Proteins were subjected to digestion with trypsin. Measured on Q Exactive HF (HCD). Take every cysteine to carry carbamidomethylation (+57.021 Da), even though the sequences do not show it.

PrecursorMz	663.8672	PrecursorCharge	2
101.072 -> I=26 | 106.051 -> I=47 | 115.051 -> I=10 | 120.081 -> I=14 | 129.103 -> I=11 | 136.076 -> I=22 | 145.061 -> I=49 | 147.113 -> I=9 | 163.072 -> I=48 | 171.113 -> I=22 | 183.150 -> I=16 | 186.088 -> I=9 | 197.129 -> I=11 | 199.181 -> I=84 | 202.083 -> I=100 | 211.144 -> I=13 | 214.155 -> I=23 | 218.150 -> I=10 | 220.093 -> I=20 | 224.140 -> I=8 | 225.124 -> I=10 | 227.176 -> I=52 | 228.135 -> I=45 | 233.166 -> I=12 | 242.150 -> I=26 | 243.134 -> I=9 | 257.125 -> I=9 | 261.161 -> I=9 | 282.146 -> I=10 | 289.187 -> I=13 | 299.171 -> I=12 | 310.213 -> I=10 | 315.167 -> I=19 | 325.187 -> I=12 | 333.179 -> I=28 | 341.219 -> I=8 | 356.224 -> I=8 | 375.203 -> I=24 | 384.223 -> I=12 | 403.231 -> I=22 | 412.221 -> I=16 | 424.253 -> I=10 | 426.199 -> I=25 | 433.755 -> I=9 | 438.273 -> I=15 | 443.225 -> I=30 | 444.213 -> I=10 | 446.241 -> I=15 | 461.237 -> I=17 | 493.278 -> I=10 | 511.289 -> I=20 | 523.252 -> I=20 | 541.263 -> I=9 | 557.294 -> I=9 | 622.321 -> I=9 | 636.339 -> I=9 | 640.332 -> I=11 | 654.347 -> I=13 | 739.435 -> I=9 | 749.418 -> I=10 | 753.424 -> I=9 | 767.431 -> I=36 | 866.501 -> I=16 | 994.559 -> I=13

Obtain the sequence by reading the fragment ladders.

The 2+ precursor at m/z 663.8672 corresponds to a neutral mass of 1325.720 Da.

y ladder, read from the C-terminal end, beginning with water plus a proton (19.018):
y1 106.051: +87.033 = S
y2 163.072: +57.021 = G
y3 220.093: +57.021 = G
y4 333.179: +113.086 = L/I
y5 461.237: +128.058 = Q
The gap from the last y ion to the whole peptide (MH+) is 865.49, which corresponds to a gap, left open

Start at 1.007 (a proton) and follow the b series from the N-terminus:
b2 227.176: +226.169 = perhaps L/I + L/I
b 557.294: +330.118 = a gap, left open
b 654.347: +97.053 = P
b 767.431: +113.084 = L/I
b 866.501: +99.070 = V
b 994.559: +128.058 = Q

So far the sequence reads [gap 226.169][gap 330.118]PLVQLGGS, with masses in place of the unread parts. Leu and Ile weigh the same, so both are written L.

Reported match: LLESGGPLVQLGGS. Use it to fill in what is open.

- LL: calculated 226.168, observed 226.169
- ESGG: calculated 330.118, observed 330.118
The peptide's calculated mass is 1325.719 Da.

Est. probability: 0.99
Fragment annotation: {"y3-H2O": 202.08, "a2": 199.18, "b2": 227.18, "y2-H2O": 145.06, "y2": 163.07, "y1": 106.05, "VQ internal": 228.14, "b8": 767.43, "y5-H2O": 443.23, "y4": 333.18, "imm Q": 101.07, "QL internal": 242.15, "QL-CO internal": 214.16, "LG internal": 171.11, "y3": 220.09, "y4-H2O": 315.17, "y5": 461.24, "b9": 866.50, "PL-CO internal": 183.15, "PLVQ internal": 438.27, "b10": 994.56, "b7": 654.35, "PL internal": 211.14, "GGPL internal": 325.19, "QLG internal": 299.17, "b8-H2O": 749.42, "LE-H2O internal": 225.12, "GG internal": 115.05, "y5-NH3": 444.21, "PLV internal": 310.21, "y8-NH3": 753.42, "b7-H2O": 636.34, "b6": 557.29, "LE internal": 243.13, "a8": 739.44, "LVQ internal": 341.22}